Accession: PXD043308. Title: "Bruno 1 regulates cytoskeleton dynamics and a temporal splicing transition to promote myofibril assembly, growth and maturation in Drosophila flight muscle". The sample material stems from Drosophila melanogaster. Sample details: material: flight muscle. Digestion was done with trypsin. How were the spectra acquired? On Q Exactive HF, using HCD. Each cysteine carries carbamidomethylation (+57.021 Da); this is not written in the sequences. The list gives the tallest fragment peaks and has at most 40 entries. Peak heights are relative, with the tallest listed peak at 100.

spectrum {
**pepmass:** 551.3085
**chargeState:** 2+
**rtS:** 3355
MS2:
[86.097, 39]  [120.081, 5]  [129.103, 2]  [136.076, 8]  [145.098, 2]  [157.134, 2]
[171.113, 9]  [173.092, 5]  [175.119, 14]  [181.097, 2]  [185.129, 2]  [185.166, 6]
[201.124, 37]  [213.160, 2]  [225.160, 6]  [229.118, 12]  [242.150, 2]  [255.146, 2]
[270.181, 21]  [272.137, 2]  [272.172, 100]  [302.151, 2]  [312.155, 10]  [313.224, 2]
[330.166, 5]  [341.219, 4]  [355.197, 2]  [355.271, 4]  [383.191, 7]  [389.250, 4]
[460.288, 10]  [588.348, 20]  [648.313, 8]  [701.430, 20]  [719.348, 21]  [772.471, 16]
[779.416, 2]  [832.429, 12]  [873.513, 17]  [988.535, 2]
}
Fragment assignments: 175.119 = y1 | 272.172 = y2 | 648.313 = y5 | 719.348 = y6 | 832.429 = y7 | 171.113 = b2 | 270.181 = b3 | 255.146 = y2-NH3 | 157.134 = int(IA-CO) | 185.129 = int(IA) | 185.166 = int(VI-CO) | 213.160 = int(VI) | 341.219 = int(GVIA) | 86.097 = Imm-L/I | 120.081 = Imm-F
Match: LGVIANFDPR, 0.99
Modifications: none
Chemical formula: C50H80N14O14
Theoretical neutral mass: 1100.5978 Da
Explained intensity: 55%
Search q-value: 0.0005
Organism: Drosophila melanogaster
Measured neutral mass: 1100.602 Da
Further peaks fit a co-eluting peptide: DLTALQATIR, charge 2, m/z 551.32; its peaks: 229.118 = b2 | 330.166 = b3 | 389.250 = y3 | 460.288 = y4 | 588.348 = y5 | 701.430 = y6 | 772.471 = y7 | 873.513 = y8